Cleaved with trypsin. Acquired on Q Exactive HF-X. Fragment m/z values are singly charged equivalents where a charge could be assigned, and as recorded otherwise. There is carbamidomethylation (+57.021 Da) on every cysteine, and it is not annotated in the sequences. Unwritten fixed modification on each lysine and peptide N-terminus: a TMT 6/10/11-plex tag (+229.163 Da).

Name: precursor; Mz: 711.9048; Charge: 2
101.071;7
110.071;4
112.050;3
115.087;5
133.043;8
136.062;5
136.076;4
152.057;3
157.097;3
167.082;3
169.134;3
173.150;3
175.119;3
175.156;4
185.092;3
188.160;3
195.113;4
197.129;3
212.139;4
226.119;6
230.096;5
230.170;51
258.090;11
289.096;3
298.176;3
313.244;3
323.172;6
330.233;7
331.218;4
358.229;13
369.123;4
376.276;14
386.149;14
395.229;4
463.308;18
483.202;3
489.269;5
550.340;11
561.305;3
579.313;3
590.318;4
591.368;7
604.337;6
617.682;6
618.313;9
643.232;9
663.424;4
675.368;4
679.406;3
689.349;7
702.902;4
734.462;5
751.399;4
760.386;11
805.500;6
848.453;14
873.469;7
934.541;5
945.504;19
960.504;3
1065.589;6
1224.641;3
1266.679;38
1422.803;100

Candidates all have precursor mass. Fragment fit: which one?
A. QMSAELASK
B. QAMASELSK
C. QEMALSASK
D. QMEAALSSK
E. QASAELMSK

Choose D, QMEAALSSK. Per candidate, the matched b and y ions number 7 for A, 5 for B, 9 for C, 15 for D and 5 for E.

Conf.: high
Peak assignments: immonium Q (101.071), whole tag (230.170), a1 (330.233), b1 (358.229), y1 (376.276), y2 (463.308), b2 (489.269), y3 (550.340), a3 (590.318), b3 (618.313), y4 (663.424), b4 (689.349), precursor-18^2+ (702.902), y5 (734.462), b5 (760.386), y6 (805.500), b6 (873.469), y7 (934.541), b7 (960.504), y8 (1065.589), precursor (1422.803)